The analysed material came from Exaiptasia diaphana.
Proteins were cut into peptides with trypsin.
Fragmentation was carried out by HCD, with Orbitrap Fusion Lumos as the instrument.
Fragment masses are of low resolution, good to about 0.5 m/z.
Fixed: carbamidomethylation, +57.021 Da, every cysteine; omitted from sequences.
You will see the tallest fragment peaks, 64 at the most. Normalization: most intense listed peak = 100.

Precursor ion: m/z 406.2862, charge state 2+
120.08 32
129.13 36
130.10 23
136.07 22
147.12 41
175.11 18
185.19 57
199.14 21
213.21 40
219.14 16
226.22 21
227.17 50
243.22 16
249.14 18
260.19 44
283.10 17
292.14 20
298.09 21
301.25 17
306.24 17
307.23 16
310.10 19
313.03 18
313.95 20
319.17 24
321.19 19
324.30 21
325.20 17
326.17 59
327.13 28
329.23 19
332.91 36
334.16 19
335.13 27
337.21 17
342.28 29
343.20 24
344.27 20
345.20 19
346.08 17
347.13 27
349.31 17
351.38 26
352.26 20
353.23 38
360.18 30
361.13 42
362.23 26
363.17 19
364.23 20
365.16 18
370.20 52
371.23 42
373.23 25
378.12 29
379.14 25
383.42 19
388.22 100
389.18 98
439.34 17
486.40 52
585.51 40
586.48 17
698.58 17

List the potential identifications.
[Acetyl]-ALVLLLK
How sure: confident, 99%

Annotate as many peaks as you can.
129.13 is y1-H2O | 147.12 is y1 | 199.14 is a2 | 227.17 is b2 | 243.22 is y2-NH3 | 260.19 is y2 | 326.17 is b3 | 373.23 is y3 | 439.34 is b4 | 486.40 is y4 | 585.51 is y5 | 586.48 is y5 iso1 | 698.58 is y6

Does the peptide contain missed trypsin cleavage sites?
The peptide contains none.

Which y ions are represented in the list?
y1, y2, y3, y4, y5 and y6.

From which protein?
C2 domain-containing protein (A0A913XBU8), residues 2 to 8.

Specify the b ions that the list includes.
b2, b3 and b4.